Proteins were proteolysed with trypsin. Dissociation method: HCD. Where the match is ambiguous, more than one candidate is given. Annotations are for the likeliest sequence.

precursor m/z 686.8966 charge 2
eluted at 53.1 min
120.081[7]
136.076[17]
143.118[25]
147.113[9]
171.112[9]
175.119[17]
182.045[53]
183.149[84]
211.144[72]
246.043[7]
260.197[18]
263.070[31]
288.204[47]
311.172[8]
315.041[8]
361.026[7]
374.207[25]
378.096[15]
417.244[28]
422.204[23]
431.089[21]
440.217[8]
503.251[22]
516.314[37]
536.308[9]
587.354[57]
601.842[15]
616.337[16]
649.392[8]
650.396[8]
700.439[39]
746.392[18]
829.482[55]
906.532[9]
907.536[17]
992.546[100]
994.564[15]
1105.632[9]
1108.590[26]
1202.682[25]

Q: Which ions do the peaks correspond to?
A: 136.076 (Imm-Y); 143.118 (a2+); 171.112 (b2+); 175.119 (y1+); 183.149 (internal-PL-CO); 211.144 (internal-PL); 288.204 (y2+); 374.207 (internal-PLY); 417.244 (y3+); 503.251 (internal-PLYE); 516.314 (y4+); 587.354 (y5+); 601.842 (y10++); 616.337 (internal-PLYEL); 700.439 (y6+); 829.482 (y7+); 992.546 (y8+); 1105.632 (y9+); 1202.682 (y10+)

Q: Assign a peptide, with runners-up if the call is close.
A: AVPLYELAVEIR
Confidence: almost certain, 99%

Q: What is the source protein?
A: Nephrocystin-3 (NPHP3, Q7Z494), residues 1196 to 1207.

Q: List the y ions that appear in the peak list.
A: y1, y2, y3, y4, y5, y6, y7, y8, y9 and y10.